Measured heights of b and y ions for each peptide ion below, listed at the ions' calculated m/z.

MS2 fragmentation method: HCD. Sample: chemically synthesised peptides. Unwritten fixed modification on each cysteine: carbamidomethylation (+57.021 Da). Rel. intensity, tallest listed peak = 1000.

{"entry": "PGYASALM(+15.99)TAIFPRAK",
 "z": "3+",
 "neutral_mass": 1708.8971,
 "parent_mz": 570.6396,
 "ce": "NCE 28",
 "mz_values": [147.113,155.081,236.156,309.690,318.145,366.232,374.251,389.182,401.750,452.274,471.304,476.214,525.792,547.251,582.334,617.852,618.372,660.335,696.887,731.456,778.419,782.403,802.493,806.929,903.541,908.418,979.455,1050.576,1092.539,1163.661],
 "intensity_values": [30,290,30,120,220,90,30,210,100,100,620,100,140,290,70,80,900,460,240,1000,220,20,320,400,460,80,130,60,50,20],
 "label": ["y1","b2","y4++","y5++","b3","y6++","y3","b4","y7++","y8++","y4","b5","y9++","b6","y10++","y11++","y5","b7","y13++","y6","y14++","b15++","y7","y15++","y8","b9","b10","y9","b11","y10"]}

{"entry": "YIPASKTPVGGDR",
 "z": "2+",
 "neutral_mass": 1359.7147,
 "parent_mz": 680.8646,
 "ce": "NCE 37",
 "mz_values": [175.119,277.155,300.659,404.189,458.746,494.265,503.257,542.791,600.310,701.358,829.453,916.485,987.522,1084.575],
 "intensity_values": [190,70,20,60,70,80,30,640,1000,580,160,390,210,730],
 "label": ["y1","b2","y6++","y4","y9++","y10++","y5","y11++","y6","y7","y8","y9","y10","y11"]}

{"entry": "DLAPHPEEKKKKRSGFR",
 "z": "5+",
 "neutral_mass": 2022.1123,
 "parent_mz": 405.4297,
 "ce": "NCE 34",
 "mz_values": [175.119,229.118,336.214,375.722,378.912,421.926,439.770,464.941,466.241,497.291,503.817,542.978,567.865,575.329,632.386,696.907,745.434],
 "intensity_values": [60,70,30,50,70,30,190,50,20,1000,160,220,70,30,130,130,230],
 "label": ["y1","b2","y8+++","y6++","y9+++","y10+++","y7++","y11+++","y4","y12+++","y8++","y13+++","y9++","y14+++","y10++","y11++","y12++"]}